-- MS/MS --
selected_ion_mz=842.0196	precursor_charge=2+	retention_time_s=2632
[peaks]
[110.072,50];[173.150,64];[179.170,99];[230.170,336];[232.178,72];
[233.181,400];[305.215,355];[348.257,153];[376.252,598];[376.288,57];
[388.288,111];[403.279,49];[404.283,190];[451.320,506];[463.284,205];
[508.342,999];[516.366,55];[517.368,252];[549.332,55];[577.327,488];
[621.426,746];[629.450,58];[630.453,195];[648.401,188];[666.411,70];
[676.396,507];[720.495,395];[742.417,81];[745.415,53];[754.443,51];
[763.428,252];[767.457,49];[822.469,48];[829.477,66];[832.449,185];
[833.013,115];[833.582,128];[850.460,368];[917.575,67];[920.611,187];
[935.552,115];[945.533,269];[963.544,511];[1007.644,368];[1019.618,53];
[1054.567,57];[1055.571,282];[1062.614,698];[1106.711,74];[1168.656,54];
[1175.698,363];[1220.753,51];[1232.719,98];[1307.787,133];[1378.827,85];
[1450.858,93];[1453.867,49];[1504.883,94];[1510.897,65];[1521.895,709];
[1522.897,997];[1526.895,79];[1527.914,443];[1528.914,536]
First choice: [+304.2071]-ASNVSSLVLGK[+304.2071] 0.99
Share of listed intensity explained: 61% | Bond coverage: 10 of 10 | Protein match: Katanin p80 WD40 repeat-containing subunit B1 (KATNB1, Q9BVA0) | Position in protein: 20-30 | Organism: Homo sapiens | Measured neutral mass: 1682.025 Da | Termini: one end was not made by the enzyme | Residues the ladder does not order: none
Fragment annotation: {"y2": 508.34, "y3": 621.43, "b8": 1062.61, "b1": 376.25, "b7": 963.54, "b4": 676.40, "y1": 451.32, "b3": 577.33, "y4": 720.50, "b6": 850.46, "y7": 1007.64, "b9": 1175.70, "cleaved tag": 305.22, "b7-H2O": 945.53, "b5": 763.43, "b2": 463.28, "a4": 648.40, "y6": 920.61, "b6-H2O": 832.45, "a1": 348.26, "y10": 1307.79, "y5": 833.58, "a7": 935.55, "prec-H2O 2+": 833.01, "b10": 1232.72, "y8": 1106.71, "a3": 549.33, "b5-H2O": 745.42, "y9": 1220.75, "a6": 822.47}

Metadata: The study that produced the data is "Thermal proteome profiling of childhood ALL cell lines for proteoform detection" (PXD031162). The sample was sourced from Homo sapiens. The digestion used trypsin. Spectra were recorded on Q Exactive HF using HCD fragmentation.